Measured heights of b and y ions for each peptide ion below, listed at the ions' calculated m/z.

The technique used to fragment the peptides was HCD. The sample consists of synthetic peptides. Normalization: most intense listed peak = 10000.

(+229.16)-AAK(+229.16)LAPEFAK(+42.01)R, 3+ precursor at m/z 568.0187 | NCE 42
* 175.119 : 8501 "y1"
* 301.207 : 3401 "b1"
* 345.224 : 700 "y2"
* 365.255 : 4900 "b3++"
* 372.244 : 2300 "b2"
* 416.262 : 1100 "y3"
* 421.797 : 6602 "b4++"
* 457.315 : 9399 "b5++"
* 505.842 : 300 "b6++"
* 563.330 : 5098 "y4"
* 570.363 : 10000 "b7++"
* 643.897 : 3301 "b8++"
* 665.906 : 1000 "y9++"
* 679.416 : 1500 "b9++"
* 692.373 : 900 "y5"
* 701.424 : 1600 "y10++"
* 729.502 : 1100 "b3"
* 789.425 : 7300 "y6"
* 842.586 : 900 "b4"
* 860.462 : 3000 "y7"
* 913.624 : 900 "b5"
* 973.547 : 2300 "y8"
* 1139.719 : 200 "b7"

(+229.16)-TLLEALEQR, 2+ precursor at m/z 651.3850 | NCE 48
* 175.119 : 8501 "y1"
* 303.178 : 9600 "y2"
* 331.218 : 7798 "b1"
* 432.220 : 800 "y3"
* 444.302 : 8198 "b2"
* 545.304 : 600 "y4"
* 557.386 : 5698 "b3"
* 616.341 : 2600 "y5"
* 686.429 : 10000 "b4"
* 745.384 : 600 "y6"
* 757.466 : 4199 "b5"
* 858.468 : 600 "y7"
* 870.550 : 600 "b6"
* 971.552 : 600 "y8"

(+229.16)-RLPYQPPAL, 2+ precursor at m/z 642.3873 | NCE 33
* 203.139 : 100 "y2"
* 300.192 : 1700 "y3"
* 380.239 : 300 "b4++"
* 386.271 : 700 "b1"
* 397.245 : 10000 "y4"
* 444.269 : 3701 "b5++"
* 492.795 : 4199 "b6++"
* 499.355 : 400 "b2"
* 541.321 : 1400 "b7++"
* 576.840 : 2300 "b8++"
* 759.471 : 600 "b4"
* 887.530 : 4099 "b5"

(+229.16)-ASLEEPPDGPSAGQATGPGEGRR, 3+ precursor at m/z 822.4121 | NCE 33
* 175.119 : 800 "y1"
* 194.624 : 200 "y3++"
* 301.207 : 600 "b1"
* 336.183 : 200 "y6++"
* 364.694 : 100 "y7++"
* 388.242 : 1000 "y3"
* 415.217 : 200 "y8++"
* 450.736 : 200 "y9++"
* 501.323 : 600 "b3"
* 543.276 : 200 "y11++"
* 578.794 : 200 "y12++"
* 630.366 : 1700 "b4"
* 670.837 : 300 "y14++"
* 671.358 : 300 "y6"
* 699.348 : 10000 "y15++"
* 759.409 : 5000 "b5"
* 805.388 : 200 "y17++"
* 853.914 : 2400 "y18++"
* 856.461 : 300 "b6"
* 918.435 : 300 "y19++"
* 1039.499 : 200 "y21++"
* 1068.541 : 3101 "b8"
* 1083.015 : 200 "y22++"
* 1125.562 : 300 "b9"
* 1146.059 : 300 "b22++"
* 1380.684 : 100 "b12"
* 1397.688 : 200 "y15"

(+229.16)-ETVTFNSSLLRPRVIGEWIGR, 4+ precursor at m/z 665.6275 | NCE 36
* 175.119 : 5000 "y1"
* 359.213 : 1667 "b1"
* 460.260 : 3333 "b2"
* 531.304 : 2500 "y4"
* 559.329 : 7497 "b3"
* 577.663 : 2500 "b13+++"
* 580.341 : 833 "y15+++"
* 591.841 : 3333 "y10++"
* 618.355 : 833 "y16+++"
* 648.381 : 1667 "b15+++"
* 660.377 : 10000 "b4"
* 667.378 : 1667 "y17+++"
* 701.060 : 2500 "y18+++"
* 710.402 : 5833 "b17+++"
* 717.368 : 3333 "y6"
* 734.083 : 833 "y19+++"
* 739.414 : 1667 "b11++"
* 767.766 : 2500 "y20+++"
* 772.428 : 3333 "b18+++"
* 807.445 : 4167 "b5"
* 810.123 : 833 "b19+++"
* 826.491 : 1667 "y14++"
* 829.130 : 5000 "b20+++"
* 830.452 : 2500 "y7"
* 870.007 : 833 "y15++"
* 921.488 : 1667 "b6"
* 927.029 : 1667 "y16++"
* 929.520 : 1667 "y8"
* 1000.563 : 1667 "y17++"
* 1051.087 : 833 "y18++"